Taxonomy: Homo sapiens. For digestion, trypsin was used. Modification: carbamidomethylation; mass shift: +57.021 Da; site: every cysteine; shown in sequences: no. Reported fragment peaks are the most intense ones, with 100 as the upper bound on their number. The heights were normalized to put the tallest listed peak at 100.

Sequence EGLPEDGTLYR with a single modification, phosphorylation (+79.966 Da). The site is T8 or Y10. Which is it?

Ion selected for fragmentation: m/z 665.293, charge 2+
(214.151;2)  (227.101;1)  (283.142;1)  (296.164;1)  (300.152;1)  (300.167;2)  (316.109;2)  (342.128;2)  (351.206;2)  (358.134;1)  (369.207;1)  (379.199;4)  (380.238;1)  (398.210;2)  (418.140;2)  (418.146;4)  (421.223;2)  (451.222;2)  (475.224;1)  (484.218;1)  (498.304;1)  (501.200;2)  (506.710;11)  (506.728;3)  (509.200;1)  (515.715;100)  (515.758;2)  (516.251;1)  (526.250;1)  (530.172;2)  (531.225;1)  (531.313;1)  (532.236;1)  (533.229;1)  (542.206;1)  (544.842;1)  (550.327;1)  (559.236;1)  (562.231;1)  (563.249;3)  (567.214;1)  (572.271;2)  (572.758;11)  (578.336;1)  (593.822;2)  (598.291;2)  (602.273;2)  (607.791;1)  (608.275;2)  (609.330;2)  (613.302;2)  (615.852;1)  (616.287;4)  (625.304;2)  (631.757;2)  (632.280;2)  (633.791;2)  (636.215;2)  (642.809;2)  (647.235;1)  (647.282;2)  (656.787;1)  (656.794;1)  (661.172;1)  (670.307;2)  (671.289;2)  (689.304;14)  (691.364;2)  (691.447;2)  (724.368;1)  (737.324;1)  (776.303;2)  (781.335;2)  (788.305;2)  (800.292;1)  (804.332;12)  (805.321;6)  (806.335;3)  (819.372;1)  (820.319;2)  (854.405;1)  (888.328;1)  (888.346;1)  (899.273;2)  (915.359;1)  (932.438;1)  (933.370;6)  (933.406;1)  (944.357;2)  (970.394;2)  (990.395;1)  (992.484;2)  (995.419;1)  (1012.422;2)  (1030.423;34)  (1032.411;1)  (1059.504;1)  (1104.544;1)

ion(s): y2 at 418.146 and y3 at 531.225 | fits: Y10 | does not fit: T8. The modification resides on Y10; written in full, EGLPEDGTLY(ph)R.

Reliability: 99%
Peak annotations: 418.146 (y2) | 531.225 (y3) | 632.280 (y4) | 689.304 (y5) | 804.332 (y6) | 933.370 (y7) | 1030.423 (y8) | 515.715 (y8++) | 300.152 (b3) | 526.250 (b5) | 671.289 (y5-H2O) | 915.359 (y7-H2O) | 1012.422 (y8-H2O) | 506.710 (y8-H2O++) | 563.249 (y9-H2O++) | 379.199 (b4-H2O) | 781.335 (b8-H2O) | 227.101 (internal PE) | 342.128 (internal PED)